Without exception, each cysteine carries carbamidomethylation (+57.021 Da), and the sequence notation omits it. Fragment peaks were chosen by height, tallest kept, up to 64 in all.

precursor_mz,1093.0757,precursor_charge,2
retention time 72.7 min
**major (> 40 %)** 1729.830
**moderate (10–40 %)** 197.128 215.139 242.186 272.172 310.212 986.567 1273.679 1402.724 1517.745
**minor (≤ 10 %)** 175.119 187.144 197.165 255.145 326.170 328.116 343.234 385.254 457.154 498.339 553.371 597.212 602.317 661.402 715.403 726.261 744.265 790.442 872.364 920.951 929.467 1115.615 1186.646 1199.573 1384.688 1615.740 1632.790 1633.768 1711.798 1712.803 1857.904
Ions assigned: [(175.12, "y1+ +R"), (272.17, "y2+ +P"), (385.25, "y3+ +I"), (498.34, "y4+ +L"), (661.40, "y5+ +Y"), (790.44, "y6+ +E"), (986.57, "y8+ +PV"), (1115.62, "y9+ +E"), (1186.65, "y10+ +A"), (1273.68, "y11+ +S"), (1402.72, "y12+ +E"), (1517.75, "y13+ +D"), (1729.83, "y15+ +PD"), (929.47, "y16++ +K"), (215.14, "b2+ +IT"), (553.37, "b5+ +IKP"), (1199.57, "b11+"), (255.15, "y2-NH3+"), (1615.74, "y14-NH3+"), (1712.80, "y15-NH3+"), (920.95, "y16-NH3++"), (197.13, "b2-H2O+"), (310.21, "b3-H2O+"), (187.14, "a2+"), (242.19, "internal IK"), (326.17, "internal EPV"), (328.12, "internal PDD"), (343.23, "internal TIK"), (457.15, "internal PDDE"), (602.32, "internal PVEYL"), (715.40, "internal PVEYLI")]
Plausible peptides:
1. ITIKPDDESAEPVEYLIPR 0.99
Chemical formula: C98H157N23O33
Mass error: +2.5 ppm
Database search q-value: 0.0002
Order not fixed by the main ion series: I1-T2, P12-V13

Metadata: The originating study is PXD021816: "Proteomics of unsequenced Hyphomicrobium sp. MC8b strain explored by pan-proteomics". Species: Hyphomicrobium sp. MC8b. Sample conditions: strain: MC8b; material: cells; medium: mineral minimal medium; time: exponential phase; genome: PRJEB40967. The peptides come from proteins digested with trypsin. The measurements were made on Q Exactive HF.